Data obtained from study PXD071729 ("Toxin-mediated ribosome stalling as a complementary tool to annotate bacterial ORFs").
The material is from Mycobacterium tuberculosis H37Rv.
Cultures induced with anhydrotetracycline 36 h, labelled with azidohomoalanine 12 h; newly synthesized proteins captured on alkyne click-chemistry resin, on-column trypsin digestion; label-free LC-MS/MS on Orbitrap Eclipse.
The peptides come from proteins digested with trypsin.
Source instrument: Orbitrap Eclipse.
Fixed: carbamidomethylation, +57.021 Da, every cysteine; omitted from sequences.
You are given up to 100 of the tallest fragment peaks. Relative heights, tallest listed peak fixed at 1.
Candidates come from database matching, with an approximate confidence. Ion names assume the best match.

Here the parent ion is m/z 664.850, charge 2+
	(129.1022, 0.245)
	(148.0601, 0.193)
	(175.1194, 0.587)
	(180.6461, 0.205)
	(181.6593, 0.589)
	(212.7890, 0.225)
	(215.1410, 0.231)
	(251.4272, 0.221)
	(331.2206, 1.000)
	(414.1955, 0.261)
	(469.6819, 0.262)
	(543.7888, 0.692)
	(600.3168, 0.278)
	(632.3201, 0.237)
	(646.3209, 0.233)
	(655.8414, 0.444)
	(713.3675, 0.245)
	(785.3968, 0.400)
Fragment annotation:
175.1194 → y1
331.2206 → y2
632.3201 → y5
543.7888 → y10²⁺
414.1955 → b4
713.3675 → y6-H2O
785.3968 → y7-NH3
215.1410 → a2
655.8414 → precursor-H2O²⁺
Top hit: LEGNIAVGEDRR
Est. probability: 90%
Other possibilities: none found
Mods: none
Chemical formula: C54H93N19O20
Calculated mass: 1327.6844 Da
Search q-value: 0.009